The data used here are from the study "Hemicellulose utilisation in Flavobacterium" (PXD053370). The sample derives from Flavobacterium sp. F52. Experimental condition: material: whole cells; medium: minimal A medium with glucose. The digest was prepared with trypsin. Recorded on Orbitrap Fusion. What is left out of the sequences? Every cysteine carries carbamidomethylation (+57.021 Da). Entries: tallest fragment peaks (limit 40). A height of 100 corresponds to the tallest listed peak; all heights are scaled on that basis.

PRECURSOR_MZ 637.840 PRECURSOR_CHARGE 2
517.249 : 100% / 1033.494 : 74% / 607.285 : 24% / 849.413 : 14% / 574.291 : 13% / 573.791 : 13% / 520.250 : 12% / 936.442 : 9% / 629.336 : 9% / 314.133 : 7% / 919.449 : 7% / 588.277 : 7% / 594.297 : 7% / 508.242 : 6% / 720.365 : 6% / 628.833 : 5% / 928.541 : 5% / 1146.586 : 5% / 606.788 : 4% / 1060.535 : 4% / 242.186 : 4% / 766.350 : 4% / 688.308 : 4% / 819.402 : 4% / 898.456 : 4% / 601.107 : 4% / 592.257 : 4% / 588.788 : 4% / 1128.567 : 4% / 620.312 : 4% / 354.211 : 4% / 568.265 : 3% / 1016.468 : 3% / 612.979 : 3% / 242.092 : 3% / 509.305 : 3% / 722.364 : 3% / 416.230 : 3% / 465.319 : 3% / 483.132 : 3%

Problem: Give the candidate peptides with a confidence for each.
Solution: KLPSEISGGMQK
Confidence: very high, 99%
Competing matches: -

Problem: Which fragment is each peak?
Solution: 517.249 -> y(10)(2+) | 1033.494 -> y(10) | 607.285 -> y(6) | 849.413 -> y(8) | 574.291 -> y(11)(2+) isotope | 573.791 -> y(11)(2+) | 520.250 -> y(5) | 936.442 -> y(9) | 314.133 -> int PSE | 508.242 -> y(10)-H2O(2+) | 720.365 -> y(7) | 628.833 -> prec-H2O(2+) | 1146.586 -> y(11) | 242.186 -> b(2) | 1128.567 -> b(11) | 1016.468 -> y(10)-NH3

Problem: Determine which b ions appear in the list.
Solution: b2 and b11.

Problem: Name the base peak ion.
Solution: Identity of m/z 517.249: y(10)(2+) - the last 10 residues (PSEISGGMQK), charge 2+.